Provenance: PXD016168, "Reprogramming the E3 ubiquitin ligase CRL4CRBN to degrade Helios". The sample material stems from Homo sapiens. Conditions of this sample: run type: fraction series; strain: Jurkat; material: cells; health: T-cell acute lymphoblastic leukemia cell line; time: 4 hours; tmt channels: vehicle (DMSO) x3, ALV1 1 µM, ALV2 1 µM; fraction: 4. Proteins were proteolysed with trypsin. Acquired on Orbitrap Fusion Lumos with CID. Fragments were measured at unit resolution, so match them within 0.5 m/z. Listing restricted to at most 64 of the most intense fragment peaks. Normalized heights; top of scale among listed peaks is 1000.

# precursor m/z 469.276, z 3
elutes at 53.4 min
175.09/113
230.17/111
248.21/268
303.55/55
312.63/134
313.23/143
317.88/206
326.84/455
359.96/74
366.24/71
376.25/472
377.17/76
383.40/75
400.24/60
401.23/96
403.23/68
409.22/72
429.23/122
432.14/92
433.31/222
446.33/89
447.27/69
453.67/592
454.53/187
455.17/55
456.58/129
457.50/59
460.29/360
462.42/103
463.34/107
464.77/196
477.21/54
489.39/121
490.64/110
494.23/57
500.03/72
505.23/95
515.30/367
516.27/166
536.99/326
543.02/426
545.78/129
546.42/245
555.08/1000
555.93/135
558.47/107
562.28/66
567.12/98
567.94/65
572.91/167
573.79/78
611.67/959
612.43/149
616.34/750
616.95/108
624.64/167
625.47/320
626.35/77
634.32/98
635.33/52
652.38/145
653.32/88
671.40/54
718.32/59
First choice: (tmt)-FFEYTLK(tmt), leaning, 70%; or (tmt)-SETSGPQIK(tmt) picked at isotope +1, doubtful, 5%
More than one peptide fits the precursor and some of the fragments.
Precursor neutral mass: 1404.806 Da
Identified fragments, taking the likeliest candidate: 376.25 y(1), 463.34 parent-H2O+++, 489.39 y(2), 515.30 y(6)++, 625.47 a(3)